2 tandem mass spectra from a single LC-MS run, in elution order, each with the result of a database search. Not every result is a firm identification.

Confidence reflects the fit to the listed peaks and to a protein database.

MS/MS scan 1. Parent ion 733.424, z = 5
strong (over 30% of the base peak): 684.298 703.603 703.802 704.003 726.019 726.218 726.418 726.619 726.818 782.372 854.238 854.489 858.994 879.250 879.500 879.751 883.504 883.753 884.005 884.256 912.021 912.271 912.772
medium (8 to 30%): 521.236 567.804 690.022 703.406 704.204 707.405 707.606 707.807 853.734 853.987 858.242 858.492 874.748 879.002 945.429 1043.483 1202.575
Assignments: 707.606 -> y35⁵⁺ | 707.807 -> y35⁵⁺ 13C
Potential peptides:
#1 QALGIATKINKGTIEIVSDVVVVKAGERVGPSQATL selected as M+1 0.60
Precursor neutral mass: 3662.084 Da (M+1 peak)

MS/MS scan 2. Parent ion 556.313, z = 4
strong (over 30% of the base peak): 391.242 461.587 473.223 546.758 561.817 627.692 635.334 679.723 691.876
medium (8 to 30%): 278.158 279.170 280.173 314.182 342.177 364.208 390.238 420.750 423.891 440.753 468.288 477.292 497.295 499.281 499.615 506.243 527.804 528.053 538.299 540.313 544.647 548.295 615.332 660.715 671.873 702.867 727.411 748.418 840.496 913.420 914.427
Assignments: 440.753 -> y8²⁺ | 497.295 -> y9²⁺ | 561.817 -> y10²⁺ | 635.334 -> y11²⁺ | 423.891 -> y11³⁺ | 691.876 -> y12²⁺ | 461.587 -> y12³⁺ | 748.418 -> y13²⁺ | 499.281 -> y13³⁺ | 627.692 -> y17³⁺ | 660.715 -> y18³⁺ | 679.723 -> y19³⁺ | 527.804 -> y20⁴⁺ | 342.177 -> b5 | 727.411 -> b9 | 364.208 -> b9²⁺ | 840.496 -> b10 | 420.750 -> b10²⁺ | 477.292 -> b11²⁺ | 615.332 -> b13²⁺ | 671.873 -> b14²⁺ | 468.288 -> b11-H2O²⁺ | 314.182 -> a5 | 540.313 -> prec-CH4SO⁴⁺ | 499.615 -> y13³⁺ 13C | 528.053 -> y20⁴⁺ 13C
Potential peptides:
#1 GGAGVGKTVLIM(ox)ELINNIAKAH 0.90
Matched intensity: 68%; Precursor neutral mass: 2221.223 Da; Order not shown by the fragments: G6-V9, I15-H22

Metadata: Derived from Chlamydomonas reinhardtii. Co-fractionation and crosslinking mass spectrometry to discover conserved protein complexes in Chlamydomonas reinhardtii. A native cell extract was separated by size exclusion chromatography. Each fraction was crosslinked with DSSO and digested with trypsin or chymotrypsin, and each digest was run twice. Sample details: run type: fraction series; strain: UTEX 90; material: whole-cell native extract; treatment: DSSO crosslinking (0.5 mM, 1 hour); extract: size exclusion chromatography fraction of native extract; fraction: SEC fraction 6. Cleaved with chymotrypsin. How were the spectra acquired? On Orbitrap Fusion Lumos, using CID.